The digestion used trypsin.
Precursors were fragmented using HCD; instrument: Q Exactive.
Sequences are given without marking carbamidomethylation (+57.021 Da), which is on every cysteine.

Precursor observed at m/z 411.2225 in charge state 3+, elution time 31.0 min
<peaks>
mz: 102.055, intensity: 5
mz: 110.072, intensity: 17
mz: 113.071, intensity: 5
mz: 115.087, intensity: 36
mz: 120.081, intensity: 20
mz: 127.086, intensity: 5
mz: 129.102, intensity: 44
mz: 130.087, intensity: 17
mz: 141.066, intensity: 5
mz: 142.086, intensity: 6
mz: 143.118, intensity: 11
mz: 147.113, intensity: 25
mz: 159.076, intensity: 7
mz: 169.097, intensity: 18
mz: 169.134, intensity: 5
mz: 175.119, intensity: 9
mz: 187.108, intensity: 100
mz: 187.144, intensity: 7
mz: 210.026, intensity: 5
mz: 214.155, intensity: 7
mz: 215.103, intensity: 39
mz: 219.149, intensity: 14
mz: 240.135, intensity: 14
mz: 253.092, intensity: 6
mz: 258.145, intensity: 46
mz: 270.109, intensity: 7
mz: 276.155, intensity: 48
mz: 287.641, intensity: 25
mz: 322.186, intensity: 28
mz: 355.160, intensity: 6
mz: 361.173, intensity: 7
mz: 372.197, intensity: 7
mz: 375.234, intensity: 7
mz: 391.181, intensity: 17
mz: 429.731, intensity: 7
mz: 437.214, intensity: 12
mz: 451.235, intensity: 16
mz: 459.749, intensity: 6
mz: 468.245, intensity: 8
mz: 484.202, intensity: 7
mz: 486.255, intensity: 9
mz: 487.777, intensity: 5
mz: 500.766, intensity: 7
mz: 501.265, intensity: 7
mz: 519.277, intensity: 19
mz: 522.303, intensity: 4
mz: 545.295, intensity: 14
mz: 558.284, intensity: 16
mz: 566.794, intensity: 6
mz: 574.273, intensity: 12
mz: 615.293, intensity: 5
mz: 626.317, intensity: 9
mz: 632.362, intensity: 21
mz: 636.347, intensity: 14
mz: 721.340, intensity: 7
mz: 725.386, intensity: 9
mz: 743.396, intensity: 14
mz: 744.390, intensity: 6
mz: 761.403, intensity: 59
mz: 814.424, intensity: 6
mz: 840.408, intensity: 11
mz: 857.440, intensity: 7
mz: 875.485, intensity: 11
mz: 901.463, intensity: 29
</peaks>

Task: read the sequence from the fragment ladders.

The uncharged mass of the precursor at m/z 411.2225 (3+) is 1230.646 Da.

The y-ion series, read from the C-terminus, with a start of 19.018 (water plus a proton):
y1 147.113: +128.095 = K
y2 276.155: +129.042 = E
y3 391.181: +115.026 = D
y4 519.277: +128.096 = K
y5 632.362: +113.085 = L/I
y6 761.403: +129.041 = E
Mass difference, last y ion to MH+: 470.25 = a gap, left open

That gives [470.25]ELKDEK; these steps do not settle the rest. Read L as L or I.

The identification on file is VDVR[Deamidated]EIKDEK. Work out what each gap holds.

VDVR[Deamidated] accounts for the 470.25 gap (calc. 470.249).
Peptide mass: 1230.646 Da (calculated).

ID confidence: very likely, 90%
Peak annotations:
ion	m/z
immonium E	102.055
y1-H2O+	129.102
y1-NH3+	130.087
y1+	147.113
a2+	187.108
b2+	215.103
y2-H2O+	258.145
y2+	276.155
y6-H2O++	372.197
y3+	391.181
y7-NH3++	451.235
y7++	459.749
EIKD internal	486.255
y8-NH3++	500.766
y4-H2O+	501.265
y4+	519.277
y9-NH3++	558.284
y9++	566.794
y5+	632.362
y6-H2O+	743.396
y6+	761.403
y7-NH3+	901.463